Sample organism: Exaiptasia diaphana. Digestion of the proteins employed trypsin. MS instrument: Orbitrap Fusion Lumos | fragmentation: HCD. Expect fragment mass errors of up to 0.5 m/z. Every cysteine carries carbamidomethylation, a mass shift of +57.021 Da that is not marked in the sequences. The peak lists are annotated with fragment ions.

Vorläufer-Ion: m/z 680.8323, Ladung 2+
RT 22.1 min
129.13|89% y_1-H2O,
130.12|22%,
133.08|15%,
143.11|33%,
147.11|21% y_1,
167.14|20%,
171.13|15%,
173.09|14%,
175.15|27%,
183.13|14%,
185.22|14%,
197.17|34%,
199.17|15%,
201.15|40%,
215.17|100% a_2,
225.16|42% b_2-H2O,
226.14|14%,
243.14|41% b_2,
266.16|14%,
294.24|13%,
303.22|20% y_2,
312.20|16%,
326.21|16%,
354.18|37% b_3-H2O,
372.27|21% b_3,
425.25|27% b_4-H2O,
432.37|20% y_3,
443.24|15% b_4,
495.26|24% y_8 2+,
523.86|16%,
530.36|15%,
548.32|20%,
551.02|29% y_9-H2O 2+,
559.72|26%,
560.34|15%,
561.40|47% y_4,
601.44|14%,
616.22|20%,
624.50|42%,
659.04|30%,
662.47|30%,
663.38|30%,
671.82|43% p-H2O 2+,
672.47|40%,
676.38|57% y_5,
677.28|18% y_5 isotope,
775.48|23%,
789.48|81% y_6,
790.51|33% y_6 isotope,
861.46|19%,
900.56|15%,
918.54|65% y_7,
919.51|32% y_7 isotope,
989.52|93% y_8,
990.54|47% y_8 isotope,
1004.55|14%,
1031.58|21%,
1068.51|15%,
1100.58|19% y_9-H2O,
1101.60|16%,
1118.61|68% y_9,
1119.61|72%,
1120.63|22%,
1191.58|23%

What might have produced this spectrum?
ELEAELDEERK
ID confidence: near certain
Also possible: none found

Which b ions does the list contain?
b2, b3 and b4.

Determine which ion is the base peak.
It is a_2 at m/z 215.17: the first 2 residues (EL), charge 1+, minus CO.

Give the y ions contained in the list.
y1, y2, y3, y4, y5, y6, y7, y8 and y9.

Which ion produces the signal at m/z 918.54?
The peak at m/z 918.54 is y_7: the last 7 residues (ELDEERK), charge 1+.